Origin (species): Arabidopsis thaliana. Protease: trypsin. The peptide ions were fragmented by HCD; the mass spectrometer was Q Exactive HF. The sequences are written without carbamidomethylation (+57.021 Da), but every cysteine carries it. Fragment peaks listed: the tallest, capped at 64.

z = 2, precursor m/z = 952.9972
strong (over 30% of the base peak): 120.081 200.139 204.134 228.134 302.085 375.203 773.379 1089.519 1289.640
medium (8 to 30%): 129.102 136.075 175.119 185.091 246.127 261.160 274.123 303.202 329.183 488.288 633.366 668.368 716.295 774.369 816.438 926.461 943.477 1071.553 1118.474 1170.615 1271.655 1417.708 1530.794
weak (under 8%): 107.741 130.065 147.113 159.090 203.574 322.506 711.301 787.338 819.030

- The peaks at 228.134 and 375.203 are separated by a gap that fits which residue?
  The residue matching the gap of 147.069 is phenylalanine (F), residue mass 147.068.

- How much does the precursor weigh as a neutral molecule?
  The value is 1903.980 Da, the product of (m/z − 1.00728) and 2.

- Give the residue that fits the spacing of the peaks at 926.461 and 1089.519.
  A difference of 163.058 is observed; it matches tyrosine (Y), residue mass 163.063.

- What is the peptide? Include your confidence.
  NLFLQSLYEEEHVVGK
Confidence in the match: highly likely

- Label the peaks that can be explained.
  y(1) = 147.113; y(2) = 204.134; y(3) = 303.202; y(6) = 668.368; y(8) = 926.461; y(9) = 1089.519; y(11) = 1289.640; y(12) = 1417.708; y(13) = 1530.794; b(2) = 228.134; b(3) = 375.203; b(4) = 488.288; y(1)-H2O = 129.102; a(2) = 200.139; internal LF = 261.160; internal LQS = 329.183; immonium F = 120.081; immonium Y = 136.075